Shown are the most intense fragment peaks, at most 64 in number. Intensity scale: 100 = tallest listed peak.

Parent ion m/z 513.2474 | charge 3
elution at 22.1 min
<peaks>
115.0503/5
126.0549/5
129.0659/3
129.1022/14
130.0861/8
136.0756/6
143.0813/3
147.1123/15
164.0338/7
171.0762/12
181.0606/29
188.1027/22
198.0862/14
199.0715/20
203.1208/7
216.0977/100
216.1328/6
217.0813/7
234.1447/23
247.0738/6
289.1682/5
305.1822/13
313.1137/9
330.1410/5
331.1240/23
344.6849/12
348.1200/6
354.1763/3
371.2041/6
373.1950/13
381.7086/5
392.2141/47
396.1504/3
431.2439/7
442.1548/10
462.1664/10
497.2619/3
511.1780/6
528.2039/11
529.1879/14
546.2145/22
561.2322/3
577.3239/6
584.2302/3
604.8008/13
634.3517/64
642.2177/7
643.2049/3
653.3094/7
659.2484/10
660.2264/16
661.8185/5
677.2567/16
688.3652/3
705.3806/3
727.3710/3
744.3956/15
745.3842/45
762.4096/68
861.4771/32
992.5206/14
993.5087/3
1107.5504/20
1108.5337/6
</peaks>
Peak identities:
- 147.1123: y1 +K
- 234.1447: y2 +S
- 305.1822: y3 +A
- 392.2141: y4 +S
- 634.3517: y5 +K(gg)
- 762.4096: y6 +Q
- 381.7086: y6^2+
- 861.4771: y7 +V
- 431.2439: y7^2+
- 992.5206: y8 +M
- 1107.5504: y9 +D
- 604.8008: y10^2+ +T
- 661.8185: y11^2+ +N
- 216.0977: b2 +SQ
- 330.1410: b3 +N
- 546.2145: b5 +TD
- 677.2567: b6 +M
- 129.1022: y1-H2O
- 130.0861: y1-NH3
- 216.1328: y2-H2O
- 744.3956: y6-H2O
- 745.3842: y6-NH3
- 373.1950: y6-NH3^2+
- 653.3094: y11-NH3^2+
- 198.0862: b2-H2O
- 199.0715: b2-NH3
- 313.1137: b3-NH3
- 528.2039: b5-H2O
- 529.1879: b5-NH3
- 659.2484: b6-H2O
- 660.2264: b6-NH3
- 188.1027: a2
- 217.0813: int. TD
- 247.0738: int. DM
- 331.1240: int. NTD
- 348.1200: int. TDM
- 371.2041: int. QK(gg)
- 462.1664: int. NTDM
Top hit: SQNTDMVQK(gg)SASK (prob. 0.99)
Mods: a diglycine remnant of ubiquitin on K9; Theoretical neutral mass: 1536.7202 Da; Backbone bonds with an ion: 11 of 12; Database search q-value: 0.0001; From protein: Clathrin interactor 1 (Clint1, Q99KN9); Organism: Mus musculus; Observed mass: 1536.720 Da; Stretches of unproven order: S1-Q2

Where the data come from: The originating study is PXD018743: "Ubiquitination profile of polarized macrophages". The material is from Mus musculus. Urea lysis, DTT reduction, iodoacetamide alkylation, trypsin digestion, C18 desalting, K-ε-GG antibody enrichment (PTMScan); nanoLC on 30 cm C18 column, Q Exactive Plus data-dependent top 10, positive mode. Sample details: material: macrophages; treatment: lipopolysaccharide; extract: K-ε-GG ubiquitin remnant peptide enrichment. Proteins were cut into peptides with trypsin. Dissociation method: HCD.